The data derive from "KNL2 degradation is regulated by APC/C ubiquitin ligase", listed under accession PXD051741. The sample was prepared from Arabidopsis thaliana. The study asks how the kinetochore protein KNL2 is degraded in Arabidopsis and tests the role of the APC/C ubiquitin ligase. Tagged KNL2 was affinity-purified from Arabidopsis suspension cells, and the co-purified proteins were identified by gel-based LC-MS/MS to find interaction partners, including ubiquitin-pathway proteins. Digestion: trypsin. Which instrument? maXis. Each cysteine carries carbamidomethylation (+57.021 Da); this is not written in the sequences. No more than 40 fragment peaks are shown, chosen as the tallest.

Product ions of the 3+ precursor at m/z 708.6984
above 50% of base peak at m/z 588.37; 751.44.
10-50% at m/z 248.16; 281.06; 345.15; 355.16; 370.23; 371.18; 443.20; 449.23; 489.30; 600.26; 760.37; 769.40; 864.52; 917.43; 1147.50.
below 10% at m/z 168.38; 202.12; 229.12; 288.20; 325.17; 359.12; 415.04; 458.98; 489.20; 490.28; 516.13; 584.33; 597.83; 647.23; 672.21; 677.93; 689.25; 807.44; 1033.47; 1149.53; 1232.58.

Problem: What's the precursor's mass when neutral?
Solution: Subtract 1.00728 from the m/z and multiply the result by 3: 2123.073 Da.

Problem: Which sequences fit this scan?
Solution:
1. DLEQNGFLDDLIYVLQTK: near certain, 99%

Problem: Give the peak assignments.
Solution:
* 248.16 = y2
* 489.30 = y4
* 588.37 = y5
* 751.44 = y6
* 864.52 = y7
* 229.12 = b2
* 600.26 = b5
* 917.43 = b8
* 1147.50 = b10

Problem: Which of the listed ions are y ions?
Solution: y2, y4, y5, y6 and y7.

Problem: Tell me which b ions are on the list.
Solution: b2, b5, b8 and b10.

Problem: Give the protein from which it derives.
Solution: Delta-1-pyrroline-5-carboxylate synthase B (P5CSB, P54888), residues 554 to 571 (not unique: other genes encoding it, 2).

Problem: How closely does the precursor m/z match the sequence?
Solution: Error -2.5 ppm vs. calculated m/z 708.7002.